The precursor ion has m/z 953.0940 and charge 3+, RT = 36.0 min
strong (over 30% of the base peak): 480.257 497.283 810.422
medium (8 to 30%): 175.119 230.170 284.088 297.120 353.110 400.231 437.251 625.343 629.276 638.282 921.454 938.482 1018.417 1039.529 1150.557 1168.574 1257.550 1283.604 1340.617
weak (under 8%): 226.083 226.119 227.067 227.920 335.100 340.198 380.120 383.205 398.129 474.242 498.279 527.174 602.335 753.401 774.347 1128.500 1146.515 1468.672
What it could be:
  EDGNEEDK(tmt)ENQGDETQGQQPPQR, probability 0.99
PTMs: a TMT 6/10/11-plex tag on K8
Elemental formula: C110[13C]4H178N35[15N]O50
Precursor error: +0.2 ppm
Matched intensity: 82%
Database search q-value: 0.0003
From protein: Y-box-binding protein 1 (YBX1, P67809)
Protein positions: 257-279
Protein's organism: Homo sapiens
Neutral mass: 2856.260 Da
Marked peaks: 497.28 = y4+; 810.42 = y7+; 480.26 = y4-NH3+; 1340.62 = y12+; 938.48 = y8+; 1168.57 = y10+; 1039.53 = y9+; 625.34 = y5+; 230.17 = intact tag; 400.23 = y3+; 175.12 = y1+; 1283.60 = y11+; 638.28 = b9++; 284.09 = b3-H2O+; 1257.55 = b9-H2O+; 1150.56 = y10-H2O+; 921.45 = y8-NH3+; 629.28 = b9-H2O++; 527.17 = b5-H2O+; 602.34 = internal EDK(tmt); 753.40 = y6+; 1146.52 = b8+; 226.12 = internal QP; 398.13 = b4-H2O+; 1128.50 = b8-H2O+; 383.21 = y3-NH3+; 227.07 = b2-H2O+; 1468.67 = y13+

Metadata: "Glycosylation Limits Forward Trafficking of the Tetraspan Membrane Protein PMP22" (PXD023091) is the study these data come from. The biological material was derived from Homo sapiens. Conditions of this sample: strain: HEK293; material: cell lysate; treatment: anti-myc co-immunoprecipitation (PMP22 bait); extract: anti-myc immunoprecipitate; method: TMT 6-plex, MudPIT LC-MS/MS. The protease here was trypsin. Fragmentation by HCD.